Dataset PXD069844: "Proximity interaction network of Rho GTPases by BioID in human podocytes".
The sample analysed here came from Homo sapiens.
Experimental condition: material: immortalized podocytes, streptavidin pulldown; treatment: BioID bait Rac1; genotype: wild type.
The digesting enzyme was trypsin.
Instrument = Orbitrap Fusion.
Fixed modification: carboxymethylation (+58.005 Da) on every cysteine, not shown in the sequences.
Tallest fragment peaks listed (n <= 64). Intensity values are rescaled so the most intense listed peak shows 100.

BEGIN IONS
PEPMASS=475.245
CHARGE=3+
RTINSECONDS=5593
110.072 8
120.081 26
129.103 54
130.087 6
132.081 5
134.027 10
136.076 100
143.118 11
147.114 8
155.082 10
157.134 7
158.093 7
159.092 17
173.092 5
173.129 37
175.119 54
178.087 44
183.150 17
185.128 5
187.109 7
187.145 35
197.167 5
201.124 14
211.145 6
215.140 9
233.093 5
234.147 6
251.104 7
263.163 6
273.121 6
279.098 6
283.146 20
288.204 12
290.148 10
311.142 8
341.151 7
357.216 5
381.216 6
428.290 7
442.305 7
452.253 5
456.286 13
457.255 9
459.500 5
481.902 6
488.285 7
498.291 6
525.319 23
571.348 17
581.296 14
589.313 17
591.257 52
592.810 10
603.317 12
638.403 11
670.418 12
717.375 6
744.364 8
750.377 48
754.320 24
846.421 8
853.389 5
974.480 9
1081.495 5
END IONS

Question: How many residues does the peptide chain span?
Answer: 11 amino acid residues.

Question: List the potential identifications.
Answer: TIKVEVYDWDR
Match probability: 99%

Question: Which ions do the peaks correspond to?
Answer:
| m/z | ion |
|---|---|
| 136.08 | Imm-Y |
| 158.09 | y1-NH3 |
| 159.09 | Imm-W |
| 175.12 | y1 |
| 187.15 | a2 |
| 215.14 | b2 |
| 273.12 | y2-NH3 |
| 290.15 | y2 |
| 357.22 | int KVE |
| 442.31 | b4 |
| 456.29 | int KVEV |
| 571.35 | b5 |
| 591.26 | y4 |
| 670.42 | b6 |
| 754.32 | y5 |
| 853.39 | y6 |
| 1081.50 | y8 |